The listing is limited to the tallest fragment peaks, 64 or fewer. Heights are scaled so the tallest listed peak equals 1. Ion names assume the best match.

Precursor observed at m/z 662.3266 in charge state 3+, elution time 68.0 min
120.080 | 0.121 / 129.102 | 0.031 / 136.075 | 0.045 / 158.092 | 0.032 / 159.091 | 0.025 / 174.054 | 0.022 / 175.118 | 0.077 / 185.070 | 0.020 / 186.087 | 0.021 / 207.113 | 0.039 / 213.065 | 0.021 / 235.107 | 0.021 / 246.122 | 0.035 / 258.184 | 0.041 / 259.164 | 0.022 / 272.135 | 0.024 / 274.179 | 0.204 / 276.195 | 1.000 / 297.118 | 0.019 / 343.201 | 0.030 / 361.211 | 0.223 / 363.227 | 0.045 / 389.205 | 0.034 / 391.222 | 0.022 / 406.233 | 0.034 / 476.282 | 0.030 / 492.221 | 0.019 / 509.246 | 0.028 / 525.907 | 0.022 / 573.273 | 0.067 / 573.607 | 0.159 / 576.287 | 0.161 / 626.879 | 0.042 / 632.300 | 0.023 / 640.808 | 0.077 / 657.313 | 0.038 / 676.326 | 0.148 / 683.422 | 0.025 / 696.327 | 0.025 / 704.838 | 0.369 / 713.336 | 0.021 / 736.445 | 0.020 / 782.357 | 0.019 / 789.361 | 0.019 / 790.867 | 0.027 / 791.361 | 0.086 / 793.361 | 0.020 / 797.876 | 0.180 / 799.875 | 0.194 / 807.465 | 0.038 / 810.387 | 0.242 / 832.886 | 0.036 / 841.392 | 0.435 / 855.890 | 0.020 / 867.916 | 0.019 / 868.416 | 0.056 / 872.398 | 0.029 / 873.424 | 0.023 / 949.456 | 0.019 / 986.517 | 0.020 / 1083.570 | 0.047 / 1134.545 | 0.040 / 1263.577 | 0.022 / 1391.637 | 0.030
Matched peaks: y1 +R at 175.118, y5 at 509.246, y7 +GF at 713.336, y8 +P at 810.387, y11^2 +GQR at 576.287, y12^2 +E at 640.808, y13^2 +A at 676.326, y14^2 +G at 704.838, y15^2 +W at 797.876, y16^2 +S at 841.392, y1-NH3 at 158.092, y3-NH3 at 272.135, y5-NH3 at 492.221, y8-NH3 at 793.361, y9-NH3 at 949.456, y11-NH3 at 1134.545, y12-NH3 at 1263.577, y12-NH3^2 at 632.300, y14-NH3 at 1391.637, y14-NH3^2 at 696.327, y15-NH3^2 at 789.361, y16-NH3^2 at 832.886, internal GQ at 186.087, internal FS-CO at 207.113, internal FS at 235.107, imm(F) at 120.080, imm(Y) at 136.075, imm(W) at 159.091
Top hit: RFSWGAEGQRPGFGYGGR
Posterior probability: 90%
Modified residues: none
Elemental formula: C89H125N29O24
Mass error: +6.4 ppm
Share of listed intensity explained: 45%
Bond coverage: 10 of 17
Source protein: Myelin basic protein (MBP, P02686)
Taxon: Homo sapiens
Observed mass: 1983.958 Da
Stretches of unproven order: R1-F2, G8-R10, G12-F13, G14-G17

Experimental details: The sample derives from Homo sapiens. Conditions of this sample: clinical group: histologically normal; time: adult; material: spinal cord; extract: basic reversed-phase peptide fractionation; method: basic reversed-phase fractionation, LTQ Orbitrap Elite; fraction: 21. For these spectra the fragmentation method was HCD.